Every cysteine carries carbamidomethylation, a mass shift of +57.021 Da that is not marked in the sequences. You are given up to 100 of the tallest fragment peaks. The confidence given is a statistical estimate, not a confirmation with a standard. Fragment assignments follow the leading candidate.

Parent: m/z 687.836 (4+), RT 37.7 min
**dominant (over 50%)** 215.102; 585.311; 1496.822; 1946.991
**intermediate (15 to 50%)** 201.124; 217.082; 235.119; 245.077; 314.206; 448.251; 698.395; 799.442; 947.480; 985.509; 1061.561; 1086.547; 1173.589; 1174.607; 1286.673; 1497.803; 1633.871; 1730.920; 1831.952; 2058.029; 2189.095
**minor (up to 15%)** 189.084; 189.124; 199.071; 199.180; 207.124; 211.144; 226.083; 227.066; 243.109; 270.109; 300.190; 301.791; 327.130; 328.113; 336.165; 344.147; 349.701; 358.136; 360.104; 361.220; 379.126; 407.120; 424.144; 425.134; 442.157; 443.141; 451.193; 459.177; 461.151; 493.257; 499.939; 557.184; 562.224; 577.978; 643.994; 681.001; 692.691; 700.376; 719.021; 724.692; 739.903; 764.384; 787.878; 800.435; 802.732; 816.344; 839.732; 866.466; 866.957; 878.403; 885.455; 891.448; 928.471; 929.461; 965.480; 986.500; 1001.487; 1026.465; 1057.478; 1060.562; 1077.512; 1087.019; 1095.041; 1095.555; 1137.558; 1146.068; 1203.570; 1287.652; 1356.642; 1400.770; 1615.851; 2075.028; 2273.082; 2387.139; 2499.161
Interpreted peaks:
- 361.220: y3 +SVR
- 448.251: y4 +S
- 585.311: y5 +H
- 698.395: y6 +I
- 349.701: y6 2+
- 799.442: y7 +T
- 985.509: y9 +GE
- 493.257: y9 2+
- 1086.547: y10 +T
- 1173.589: y11 +S
- 1286.673: y12 +L
- 700.376: y13 2+ +L
- 1496.822: y14 +P
- 1633.871: y15 +H
- 1730.920: y16 +P
- 1831.952: y17 +T
- 1946.991: y18 +D
- 2075.028: y19 +Q
- 2189.095: y20 +N
- 1095.041: y20 2+
- 215.102: b2 +VD
- 344.147: b3 +E
- 459.177: b4 +D
- 739.903: y14-H2O 2+
- 1615.851: y15-H2O
- 965.480: y18-NH3 2+
- 2058.029: y19-NH3
- 2387.139: y22-H2O
- 199.071: internal DT-H2O
- 201.124: internal LS
- 207.124: internal PH-CO
- 211.144: internal PL
- 217.082: internal DT
- 227.066: internal DE-H2O
- 235.119: internal PH
- 243.109: internal NQ
- 245.077: internal DE
- 314.206: internal LLS
- 336.165: internal TPH
- 358.136: internal NQD
- 360.104: internal DED
- 451.193: internal DTPH
- 461.151: internal DEDT
Top hit: VDEDTNQDTPHPLLSTGETIHSSVR
Probability: 99%
Mods: none; Elemental formula: C114H182N34O45; Monoisotopic mass: 2747.2998 Da; Bond coverage: 20 of 24; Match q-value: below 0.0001; Source protein: T6SS Phospholipase effector Tle1-like catalytic domain-containing protein (SMACR_02051, A0A8S8ZWN8); Protein's organism: Sordaria macrospora; Order not fixed by the main ion series: V1-D2, G17-E18, S23-R25

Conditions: The origin of the sample is Sordaria macrospora. Sample details: strain: R19027 (wild type); genotype: wild type; genome: PRJNA391581; material: mycelium; time: 7 days; medium: BMM liquid medium; method: trypsin digestion, pH 8. Enzyme: trypsin.